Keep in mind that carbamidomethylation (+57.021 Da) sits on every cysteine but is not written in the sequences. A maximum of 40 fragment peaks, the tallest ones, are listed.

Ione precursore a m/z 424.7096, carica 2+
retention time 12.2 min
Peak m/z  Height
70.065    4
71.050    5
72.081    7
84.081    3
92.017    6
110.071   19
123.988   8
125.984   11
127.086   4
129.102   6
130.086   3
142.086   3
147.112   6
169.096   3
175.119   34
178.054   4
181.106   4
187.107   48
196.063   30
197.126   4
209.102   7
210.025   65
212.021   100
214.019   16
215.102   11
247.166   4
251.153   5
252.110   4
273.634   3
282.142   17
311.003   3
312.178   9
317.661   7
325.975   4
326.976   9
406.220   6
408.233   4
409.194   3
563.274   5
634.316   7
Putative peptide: DVAHNHR
Probability: 85%
Calculated monoisotopic mass: 847.4049 Da
Precursor mass error: -0.3 ppm
Explained intensity: 33%
Backbone bonds with an ion: 4 of 6
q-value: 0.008
From protein: SRC kinase signaling inhibitor 1 (Srcin1, Q9QWI6)
Residues: 813-819
Species: Mus musculus
Observed mass: 847.405 Da
Annotation: imm V (72.081); imm H (110.071); y(1) (175.119); a(2) (187.107); b(2) (215.102); y(4)^2+ (282.142); y(2) (312.178); y(5)^2+ (317.661); y(3)-17 (409.194); y(4) (563.274); y(5) (634.316)

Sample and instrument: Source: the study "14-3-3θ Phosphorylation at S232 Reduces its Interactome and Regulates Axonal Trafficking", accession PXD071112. This one is from Mus musculus. Sample details: material: cerebral cortex; genotype: 14-3-3θ S232A knock-in; sex: male; time: 3 months of age; extract: anti-14-3-3θ immunoprecipitation. The protein sample was treated with trypsin for digestion. The instrument was LTQ Orbitrap Velos, and the fragmentation method was HCD.